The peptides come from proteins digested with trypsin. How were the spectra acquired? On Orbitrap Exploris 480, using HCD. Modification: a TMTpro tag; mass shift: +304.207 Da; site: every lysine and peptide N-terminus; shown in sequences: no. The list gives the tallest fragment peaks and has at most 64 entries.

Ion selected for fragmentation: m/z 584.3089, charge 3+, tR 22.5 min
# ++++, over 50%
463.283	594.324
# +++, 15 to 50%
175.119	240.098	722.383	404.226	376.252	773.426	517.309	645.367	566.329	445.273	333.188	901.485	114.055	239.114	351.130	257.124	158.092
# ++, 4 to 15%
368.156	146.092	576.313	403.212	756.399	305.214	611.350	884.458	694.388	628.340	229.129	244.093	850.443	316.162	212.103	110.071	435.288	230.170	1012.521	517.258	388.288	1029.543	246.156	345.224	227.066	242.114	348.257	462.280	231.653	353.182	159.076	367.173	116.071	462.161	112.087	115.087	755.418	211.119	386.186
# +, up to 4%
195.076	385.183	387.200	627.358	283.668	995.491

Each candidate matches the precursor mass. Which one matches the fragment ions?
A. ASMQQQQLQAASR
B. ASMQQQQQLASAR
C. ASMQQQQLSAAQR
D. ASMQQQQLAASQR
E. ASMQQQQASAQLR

ASMQQQQQLASAR, candidate B. Matched b and y ions stand at 12 for A, 14 for B, 10 for C, 10 for D and 10 for E.

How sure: confident
Ion assignments:
m/z 175.119: y(1) +R
m/z 246.156: y(2) +A
m/z 333.188: y(3) +S
m/z 404.226: y(4) +A
m/z 517.309: y(5) +L
m/z 645.367: y(6) +Q
m/z 773.426: y(7) +Q
m/z 901.485: y(8) +Q
m/z 1029.543: y(9) +Q
m/z 376.252: b(1) +A
m/z 463.283: b(2) +S
m/z 594.324: b(3) +M
m/z 722.383: b(4) +Q
m/z 850.443: b(5) +Q
m/z 158.092: y(1)-NH3
m/z 229.129: y(2)-NH3
m/z 316.162: y(3)-NH3
m/z 387.200: y(4)-NH3
m/z 627.358: y(6)-H2O
m/z 628.340: y(6)-NH3
m/z 755.418: y(7)-H2O
m/z 756.399: y(7)-NH3
m/z 884.458: y(8)-NH3
m/z 1012.521: y(9)-NH3
m/z 445.273: b(2)-H2O
m/z 576.313: b(3)-H2O
m/z 348.257: a(1)
m/z 435.288: a(2)
m/z 566.329: a(3)
m/z 694.388: a(4)
m/z 159.076: AS internal
m/z 257.124: QQ internal
m/z 385.183: QQQ internal
m/z 112.087: imm R-NH3
m/z 305.214: tag ion